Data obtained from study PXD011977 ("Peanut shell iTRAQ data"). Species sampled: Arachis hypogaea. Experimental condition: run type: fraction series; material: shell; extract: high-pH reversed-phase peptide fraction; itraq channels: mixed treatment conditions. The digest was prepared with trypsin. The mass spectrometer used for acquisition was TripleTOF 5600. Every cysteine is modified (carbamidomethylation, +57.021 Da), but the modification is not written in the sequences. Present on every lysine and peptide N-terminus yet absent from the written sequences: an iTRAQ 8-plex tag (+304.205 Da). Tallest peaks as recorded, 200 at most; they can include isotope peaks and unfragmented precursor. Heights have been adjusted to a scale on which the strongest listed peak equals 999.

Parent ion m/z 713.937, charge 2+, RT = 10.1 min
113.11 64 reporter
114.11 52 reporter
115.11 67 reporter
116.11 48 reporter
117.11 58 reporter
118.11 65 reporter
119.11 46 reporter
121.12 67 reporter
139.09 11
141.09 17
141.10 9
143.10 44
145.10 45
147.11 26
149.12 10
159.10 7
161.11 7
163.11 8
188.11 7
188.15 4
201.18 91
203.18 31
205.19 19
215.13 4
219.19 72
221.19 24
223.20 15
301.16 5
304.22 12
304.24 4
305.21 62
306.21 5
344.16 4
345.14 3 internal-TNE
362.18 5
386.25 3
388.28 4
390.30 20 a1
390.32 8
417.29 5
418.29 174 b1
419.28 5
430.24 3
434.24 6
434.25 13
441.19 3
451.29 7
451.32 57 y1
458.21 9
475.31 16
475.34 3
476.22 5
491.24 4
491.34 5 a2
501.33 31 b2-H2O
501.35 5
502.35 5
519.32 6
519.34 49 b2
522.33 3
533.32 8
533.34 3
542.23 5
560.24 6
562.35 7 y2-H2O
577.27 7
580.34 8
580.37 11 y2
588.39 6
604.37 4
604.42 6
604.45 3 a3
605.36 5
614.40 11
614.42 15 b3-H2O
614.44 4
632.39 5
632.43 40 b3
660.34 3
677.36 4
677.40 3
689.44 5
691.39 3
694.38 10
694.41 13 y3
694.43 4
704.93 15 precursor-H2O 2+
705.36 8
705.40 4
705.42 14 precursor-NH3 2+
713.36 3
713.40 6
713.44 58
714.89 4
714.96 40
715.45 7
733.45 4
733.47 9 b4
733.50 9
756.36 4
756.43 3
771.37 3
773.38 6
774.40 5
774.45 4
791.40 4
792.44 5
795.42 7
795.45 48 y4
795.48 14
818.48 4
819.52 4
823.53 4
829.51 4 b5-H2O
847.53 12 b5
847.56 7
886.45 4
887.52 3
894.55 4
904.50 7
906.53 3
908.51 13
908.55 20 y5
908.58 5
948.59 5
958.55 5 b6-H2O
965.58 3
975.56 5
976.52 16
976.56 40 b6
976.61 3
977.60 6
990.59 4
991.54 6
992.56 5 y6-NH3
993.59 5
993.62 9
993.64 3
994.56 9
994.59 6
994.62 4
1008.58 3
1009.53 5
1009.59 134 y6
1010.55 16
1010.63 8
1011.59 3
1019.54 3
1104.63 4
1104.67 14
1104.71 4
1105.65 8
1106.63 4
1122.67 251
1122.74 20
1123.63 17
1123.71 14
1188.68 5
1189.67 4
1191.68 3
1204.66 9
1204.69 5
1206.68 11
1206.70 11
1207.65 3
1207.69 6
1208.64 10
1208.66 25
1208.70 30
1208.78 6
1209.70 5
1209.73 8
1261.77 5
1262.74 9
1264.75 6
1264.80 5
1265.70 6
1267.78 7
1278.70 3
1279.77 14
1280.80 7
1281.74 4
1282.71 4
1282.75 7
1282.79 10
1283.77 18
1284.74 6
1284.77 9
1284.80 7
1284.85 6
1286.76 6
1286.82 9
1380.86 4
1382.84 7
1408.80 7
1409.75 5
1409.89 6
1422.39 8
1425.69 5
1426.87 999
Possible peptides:
- ITITNEK (99%)
Theoretical neutral mass: 1425.8653 Da | Residues whose order the peaks leave open: none